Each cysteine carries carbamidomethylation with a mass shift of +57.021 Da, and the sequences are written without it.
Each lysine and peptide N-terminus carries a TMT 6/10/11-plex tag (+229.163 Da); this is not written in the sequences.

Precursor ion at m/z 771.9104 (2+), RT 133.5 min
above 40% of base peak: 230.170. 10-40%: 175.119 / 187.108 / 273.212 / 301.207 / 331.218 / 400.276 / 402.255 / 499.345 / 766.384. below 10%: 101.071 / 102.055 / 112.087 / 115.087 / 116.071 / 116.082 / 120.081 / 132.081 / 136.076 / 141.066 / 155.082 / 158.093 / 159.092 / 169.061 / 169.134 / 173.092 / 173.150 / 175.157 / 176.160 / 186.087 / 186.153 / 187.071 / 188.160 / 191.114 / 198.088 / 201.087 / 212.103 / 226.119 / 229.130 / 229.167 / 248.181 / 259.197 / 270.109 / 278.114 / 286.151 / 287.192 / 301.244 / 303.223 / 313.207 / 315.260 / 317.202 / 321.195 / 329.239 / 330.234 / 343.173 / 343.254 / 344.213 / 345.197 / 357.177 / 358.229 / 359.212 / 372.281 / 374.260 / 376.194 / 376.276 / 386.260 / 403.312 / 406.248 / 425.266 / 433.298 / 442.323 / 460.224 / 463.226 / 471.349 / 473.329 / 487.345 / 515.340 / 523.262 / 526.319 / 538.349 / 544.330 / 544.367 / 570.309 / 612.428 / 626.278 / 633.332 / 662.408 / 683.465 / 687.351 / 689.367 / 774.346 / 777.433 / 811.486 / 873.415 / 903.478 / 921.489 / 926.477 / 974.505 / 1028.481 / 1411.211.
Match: TALFDGSVYGGAR
Certainty: secure, 99%
Mods: only the fixed ones | Elemental formula: C66[13C]4H108N17[15N]O21 | Theoretical neutral mass: 1541.8041 Da | Matched intensity: 43% | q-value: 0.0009 | Observed mass: 1541.806 Da
Fragment annotation: 112.087 = imm(R-NH3) | 120.081 = imm(F) | 136.076 = imm(Y) | 158.093 = y1-NH3 | 175.119 = y1 | 186.087 = int. GGA | 229.130 = y2-NH3 | 230.170 = tag ion | 278.114 = int. YGG | 286.151 = y3-NH3 | 303.223 = a1 | 331.218 = b1 | 343.173 = y4-NH3 | 374.260 = a2 | 402.255 = b2 | 487.345 = a3 | 515.340 = b3 | 523.262 = y5 | 662.408 = b4 | 766.384 = y8 | 777.433 = b5 | 903.478 = b7-H2O | 921.489 = b7 | 1028.481 = y10

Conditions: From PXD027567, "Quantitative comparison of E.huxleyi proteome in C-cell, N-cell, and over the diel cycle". The sample was taken from Emiliania huxleyi. Digest: trypsin. Instrument used: Q Exactive HF. Fragmentation used: HCD.